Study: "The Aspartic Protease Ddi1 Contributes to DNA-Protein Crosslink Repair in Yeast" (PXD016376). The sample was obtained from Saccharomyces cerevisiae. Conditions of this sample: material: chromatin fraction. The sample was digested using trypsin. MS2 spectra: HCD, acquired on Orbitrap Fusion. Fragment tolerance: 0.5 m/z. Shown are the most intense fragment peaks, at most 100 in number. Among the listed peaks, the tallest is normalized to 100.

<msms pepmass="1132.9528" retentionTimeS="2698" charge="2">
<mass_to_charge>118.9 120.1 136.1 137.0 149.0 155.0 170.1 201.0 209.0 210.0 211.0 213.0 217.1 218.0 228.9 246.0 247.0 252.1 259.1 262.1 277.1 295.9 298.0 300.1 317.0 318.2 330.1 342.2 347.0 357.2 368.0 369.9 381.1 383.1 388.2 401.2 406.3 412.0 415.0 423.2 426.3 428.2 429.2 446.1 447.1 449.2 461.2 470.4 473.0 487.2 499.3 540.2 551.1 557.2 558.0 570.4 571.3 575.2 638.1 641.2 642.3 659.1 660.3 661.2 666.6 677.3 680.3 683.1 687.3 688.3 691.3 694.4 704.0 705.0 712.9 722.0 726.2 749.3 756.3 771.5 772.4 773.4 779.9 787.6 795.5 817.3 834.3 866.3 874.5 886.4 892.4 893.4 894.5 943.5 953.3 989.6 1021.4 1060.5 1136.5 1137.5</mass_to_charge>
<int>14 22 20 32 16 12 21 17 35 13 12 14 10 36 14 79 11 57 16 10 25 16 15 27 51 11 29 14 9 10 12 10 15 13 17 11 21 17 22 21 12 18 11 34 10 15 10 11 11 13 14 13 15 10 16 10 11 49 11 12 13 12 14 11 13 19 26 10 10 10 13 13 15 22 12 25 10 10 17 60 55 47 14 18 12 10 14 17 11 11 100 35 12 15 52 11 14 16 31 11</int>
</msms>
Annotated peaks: {"y1": 155.0, "y2": 252.1, "y4": 423.2, "y6": 680.3, "y8": 892.4, "y9": 1021.4, "y10": 1136.5, "b2": 246.0, "b3": 317.0, "b4": 446.1, "b5": 575.2, "y1-H2O": 137.0, "b2-NH3": 228.9, "b3-NH3": 300.1, "b4-H2O": 428.2, "b5-H2O": 557.2, "b7-NH3": 834.3, "a2": 218.0, "imm. F": 120.1, "imm. Y": 136.1, "b4 iso1": 447.1, "y8 iso1": 893.4, "y10 iso1": 1137.5}
Putative peptide: NMAEEFEYDDEPDEQGNPK[+8.0142]
Confidence: 0.99
Modifications: a heavy SILAC label on K19 | Bond coverage: 11 of 18 | Source protein: Cytochrome c1, heme protein, mitochondrial (CYT1, P07143) | Residues: 127-145 | Protein's organism: Saccharomyces cerevisiae | Precursor neutral mass: 2263.891 Da